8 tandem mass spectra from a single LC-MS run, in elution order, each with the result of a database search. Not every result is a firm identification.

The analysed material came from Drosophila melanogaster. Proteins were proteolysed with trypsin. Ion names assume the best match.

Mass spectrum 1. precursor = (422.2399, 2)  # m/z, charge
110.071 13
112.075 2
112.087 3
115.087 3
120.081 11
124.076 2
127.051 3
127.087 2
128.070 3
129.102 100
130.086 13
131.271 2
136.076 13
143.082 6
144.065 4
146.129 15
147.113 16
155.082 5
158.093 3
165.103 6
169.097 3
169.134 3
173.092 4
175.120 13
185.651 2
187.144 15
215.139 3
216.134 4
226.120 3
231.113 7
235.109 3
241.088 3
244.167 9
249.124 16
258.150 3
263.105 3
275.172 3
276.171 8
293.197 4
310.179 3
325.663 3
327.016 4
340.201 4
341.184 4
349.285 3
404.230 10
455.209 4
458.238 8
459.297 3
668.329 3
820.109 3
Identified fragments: none
Proposed sequence: not identified
Neutral mass: 842.465 Da

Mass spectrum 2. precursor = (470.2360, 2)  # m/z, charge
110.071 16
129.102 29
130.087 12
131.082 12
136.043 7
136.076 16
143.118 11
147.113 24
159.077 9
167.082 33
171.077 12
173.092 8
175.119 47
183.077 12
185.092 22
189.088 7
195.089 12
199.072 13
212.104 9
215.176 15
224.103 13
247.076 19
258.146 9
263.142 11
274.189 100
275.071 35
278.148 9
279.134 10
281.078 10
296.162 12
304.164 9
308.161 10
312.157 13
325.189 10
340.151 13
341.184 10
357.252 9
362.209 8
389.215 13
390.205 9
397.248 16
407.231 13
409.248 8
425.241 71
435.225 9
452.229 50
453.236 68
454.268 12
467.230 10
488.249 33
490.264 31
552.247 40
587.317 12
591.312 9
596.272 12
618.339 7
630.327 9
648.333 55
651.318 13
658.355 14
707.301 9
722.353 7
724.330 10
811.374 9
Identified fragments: none
Proposed sequence: no reliable match
Neutral mass: 938.457 Da

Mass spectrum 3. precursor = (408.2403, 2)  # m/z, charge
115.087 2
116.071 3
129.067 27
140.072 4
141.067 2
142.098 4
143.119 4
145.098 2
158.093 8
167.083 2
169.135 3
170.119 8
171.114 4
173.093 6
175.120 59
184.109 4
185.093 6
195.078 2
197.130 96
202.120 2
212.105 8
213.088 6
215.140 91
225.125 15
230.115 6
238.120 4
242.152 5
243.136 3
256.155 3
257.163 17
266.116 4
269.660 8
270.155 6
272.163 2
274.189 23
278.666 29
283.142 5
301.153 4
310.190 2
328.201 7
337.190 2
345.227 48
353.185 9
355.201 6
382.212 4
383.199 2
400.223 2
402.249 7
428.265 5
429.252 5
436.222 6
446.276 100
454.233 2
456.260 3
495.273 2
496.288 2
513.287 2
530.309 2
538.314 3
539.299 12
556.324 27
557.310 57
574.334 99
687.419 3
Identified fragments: y1 at 175.120, y2 at 274.189, y3 at 345.227, y4 at 402.249, y6 at 574.334, y7 at 687.419, b2 at 242.152, y1-NH3 at 158.093, y2-NH3 at 257.163, y3-NH3 at 328.201, y6-H2O at 556.324, y6-NH3 at 557.310, y6-H2O²⁺ at 278.666, b2-NH3 at 225.125, b5-NH3 at 454.233, GA internal at 129.067, AV-CO internal at 143.119, AT-CO internal at 145.098, AV internal at 171.114, AT internal at 173.093, ATG-H2O internal at 212.105, ATG internal at 230.115, ATGA internal at 301.153
Proposed sequence: QLATGAVR 0.20; alternatively QLSAQLR 0.20; alternatively QLATAGVR 0.20; alternatively QIEAAKR 0.05
Neutral mass: 814.466 Da

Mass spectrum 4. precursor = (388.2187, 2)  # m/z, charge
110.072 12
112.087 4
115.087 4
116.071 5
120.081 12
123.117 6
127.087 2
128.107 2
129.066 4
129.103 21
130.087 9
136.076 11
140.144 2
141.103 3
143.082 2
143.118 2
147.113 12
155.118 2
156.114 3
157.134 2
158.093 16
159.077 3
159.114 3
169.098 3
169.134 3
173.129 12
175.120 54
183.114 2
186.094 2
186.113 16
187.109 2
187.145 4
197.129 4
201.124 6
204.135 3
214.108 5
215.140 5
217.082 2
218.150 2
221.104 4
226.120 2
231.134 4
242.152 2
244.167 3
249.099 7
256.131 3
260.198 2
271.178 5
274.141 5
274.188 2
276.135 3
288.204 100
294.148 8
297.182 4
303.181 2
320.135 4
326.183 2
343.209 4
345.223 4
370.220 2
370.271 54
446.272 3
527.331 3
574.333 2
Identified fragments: none
Proposed sequence: no confident match
Neutral mass: 774.423 Da

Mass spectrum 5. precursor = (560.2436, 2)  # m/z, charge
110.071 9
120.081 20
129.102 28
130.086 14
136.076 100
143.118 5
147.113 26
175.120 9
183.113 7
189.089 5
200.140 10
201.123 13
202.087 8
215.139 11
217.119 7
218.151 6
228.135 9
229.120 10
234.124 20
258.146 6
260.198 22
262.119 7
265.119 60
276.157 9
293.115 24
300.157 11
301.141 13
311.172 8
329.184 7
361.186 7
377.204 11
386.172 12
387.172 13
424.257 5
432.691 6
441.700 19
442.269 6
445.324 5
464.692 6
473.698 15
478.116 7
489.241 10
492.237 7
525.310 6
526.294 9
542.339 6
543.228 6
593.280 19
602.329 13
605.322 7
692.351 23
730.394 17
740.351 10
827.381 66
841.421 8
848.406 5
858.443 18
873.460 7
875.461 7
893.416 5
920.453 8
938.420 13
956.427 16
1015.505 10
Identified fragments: y1 at 147.113, y2 at 276.157, y3 at 377.204, y4 at 492.237, y5 at 593.280, y6 at 740.351, y7 at 827.381, y8 at 956.427, b2 at 293.115, y1-H2O at 129.102, y1-NH3 at 130.086, y2-H2O at 258.146, y8-H2O at 938.420, a2 at 265.119, immonium F at 120.081, immonium Y at 136.076
Proposed sequence: YESFTDTEK 0.99
Formula: C49H70N10O20; Bonds covered: 8 of 8; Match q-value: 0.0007; Neutral mass: 1118.473 Da; Residues whose order the peaks leave open: none

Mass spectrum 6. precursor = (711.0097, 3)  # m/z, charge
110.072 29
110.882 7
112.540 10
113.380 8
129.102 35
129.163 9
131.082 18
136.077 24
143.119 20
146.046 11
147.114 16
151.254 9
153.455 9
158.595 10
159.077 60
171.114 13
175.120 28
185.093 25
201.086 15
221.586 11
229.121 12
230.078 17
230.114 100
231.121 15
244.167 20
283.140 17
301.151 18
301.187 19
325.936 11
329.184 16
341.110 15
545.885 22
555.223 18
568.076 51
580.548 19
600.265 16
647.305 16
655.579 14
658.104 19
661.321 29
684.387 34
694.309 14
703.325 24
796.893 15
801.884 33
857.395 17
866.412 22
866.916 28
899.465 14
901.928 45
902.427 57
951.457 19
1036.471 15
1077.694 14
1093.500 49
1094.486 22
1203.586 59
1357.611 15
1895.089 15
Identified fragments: y1 at 147.114, y2 at 244.167, y7 at 703.325, y12 at 1203.586, y17²⁺ at 801.884, y18²⁺ at 866.412, y19²⁺ at 901.928, y20²⁺ at 951.457, b2 at 159.077, b3 at 230.114, b4 at 329.184, y1-H2O at 129.102, y18-H2O²⁺ at 857.395, a2 at 131.082, a4 at 301.187, GGD internal at 230.078, y18²⁺ iso1 at 866.916, y19²⁺ iso1 at 902.427
Proposed sequence: SAAVAEGGDAVAETAKGEEGSPK 0.90
Formula: C87H143N25O37; Bonds covered: 9 of 22; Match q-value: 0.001; From protein: A-kinase anchor protein 200 (Akap200, Q9VLL3); Neutral mass: 2130.007 Da; Residues whose order the peaks leave open: S1-A2, G7-V11, A12-K16, G17-S21

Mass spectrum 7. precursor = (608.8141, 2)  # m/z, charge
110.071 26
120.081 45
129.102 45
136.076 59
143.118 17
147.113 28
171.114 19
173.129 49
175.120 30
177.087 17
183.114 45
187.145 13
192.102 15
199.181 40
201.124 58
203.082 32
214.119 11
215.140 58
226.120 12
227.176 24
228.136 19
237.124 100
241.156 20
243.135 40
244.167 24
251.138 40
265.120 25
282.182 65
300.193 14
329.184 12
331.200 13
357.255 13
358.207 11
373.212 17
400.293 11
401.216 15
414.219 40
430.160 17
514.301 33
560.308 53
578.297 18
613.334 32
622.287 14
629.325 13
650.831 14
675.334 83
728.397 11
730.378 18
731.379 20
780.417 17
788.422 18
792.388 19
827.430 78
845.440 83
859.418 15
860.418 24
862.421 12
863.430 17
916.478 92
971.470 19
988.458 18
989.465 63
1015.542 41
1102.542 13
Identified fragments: y1 at 147.113, y3 at 373.212, y6 at 730.378, y7 at 827.430, y7²⁺ at 414.219, b2 at 243.135, y1-H2O at 129.102, a2 at 215.140, immonium F at 120.081
Proposed sequence: ELFPQQTPEK 0.80
Neutral mass: 1215.614 Da

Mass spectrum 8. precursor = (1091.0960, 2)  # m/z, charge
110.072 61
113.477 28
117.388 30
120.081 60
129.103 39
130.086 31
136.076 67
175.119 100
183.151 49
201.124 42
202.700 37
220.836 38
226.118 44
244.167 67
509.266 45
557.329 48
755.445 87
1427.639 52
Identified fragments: none
Proposed sequence: none found
Neutral mass: 2180.177 Da